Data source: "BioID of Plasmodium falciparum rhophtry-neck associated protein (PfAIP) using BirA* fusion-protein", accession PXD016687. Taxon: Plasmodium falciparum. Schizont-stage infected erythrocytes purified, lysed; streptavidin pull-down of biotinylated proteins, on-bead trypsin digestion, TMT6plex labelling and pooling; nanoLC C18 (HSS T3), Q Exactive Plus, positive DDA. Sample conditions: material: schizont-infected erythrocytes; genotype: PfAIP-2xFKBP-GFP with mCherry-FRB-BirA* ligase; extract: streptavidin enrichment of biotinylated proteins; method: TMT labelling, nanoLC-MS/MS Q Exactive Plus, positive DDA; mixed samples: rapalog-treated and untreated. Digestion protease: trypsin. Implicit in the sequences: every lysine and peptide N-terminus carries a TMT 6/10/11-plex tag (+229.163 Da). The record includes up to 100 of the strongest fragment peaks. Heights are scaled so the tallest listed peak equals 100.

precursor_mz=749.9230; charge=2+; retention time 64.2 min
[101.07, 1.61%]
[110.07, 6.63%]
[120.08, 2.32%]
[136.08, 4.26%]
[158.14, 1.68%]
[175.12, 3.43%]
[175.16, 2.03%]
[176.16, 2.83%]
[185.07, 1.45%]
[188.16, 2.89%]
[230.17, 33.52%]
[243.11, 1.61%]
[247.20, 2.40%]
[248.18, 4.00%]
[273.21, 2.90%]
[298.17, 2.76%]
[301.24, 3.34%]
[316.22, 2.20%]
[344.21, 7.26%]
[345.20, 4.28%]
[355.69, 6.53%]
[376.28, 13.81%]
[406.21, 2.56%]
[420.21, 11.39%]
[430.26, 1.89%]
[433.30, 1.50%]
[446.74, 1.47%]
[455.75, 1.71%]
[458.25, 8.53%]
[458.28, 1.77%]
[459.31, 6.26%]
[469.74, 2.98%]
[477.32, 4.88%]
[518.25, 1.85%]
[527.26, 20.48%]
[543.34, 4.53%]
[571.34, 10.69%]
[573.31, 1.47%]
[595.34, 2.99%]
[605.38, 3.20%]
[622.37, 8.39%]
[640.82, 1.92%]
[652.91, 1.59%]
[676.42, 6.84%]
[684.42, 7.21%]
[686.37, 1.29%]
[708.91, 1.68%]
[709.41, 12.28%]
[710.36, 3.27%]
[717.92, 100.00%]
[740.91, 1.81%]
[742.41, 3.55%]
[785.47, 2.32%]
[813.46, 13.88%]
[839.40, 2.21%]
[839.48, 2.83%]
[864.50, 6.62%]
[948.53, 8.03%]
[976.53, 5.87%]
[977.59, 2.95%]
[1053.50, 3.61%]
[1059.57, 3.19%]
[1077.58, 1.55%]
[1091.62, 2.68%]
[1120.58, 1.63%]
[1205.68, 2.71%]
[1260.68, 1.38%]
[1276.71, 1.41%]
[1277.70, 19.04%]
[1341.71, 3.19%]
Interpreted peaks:
136.08  imm(Y)
230.17  intact tag
316.22  a1
344.21  b1
376.28  y1
430.26  a2
455.75  y5-H2O^2+
458.25  b2
459.31  y2-CH4SO
543.34  a3
571.34  b3
622.37  y3-CH4SO
684.42  b4
686.37  y3
717.92  precursor-CH4SO^2+
740.91  precursor-H2O^2+
785.47  a5
813.46  b5
864.50  y5-CH4SO
948.53  a6
976.53  b6
977.59  y6-CH4SO
1059.57  b7-CH4SO
1091.62  y7-CH4SO
Peptide call: NNIIEYM(ox)K (confidence 50%) or NNLLEYM(ox)K (confidence 50%)
These differ only by I and L, which have the same mass.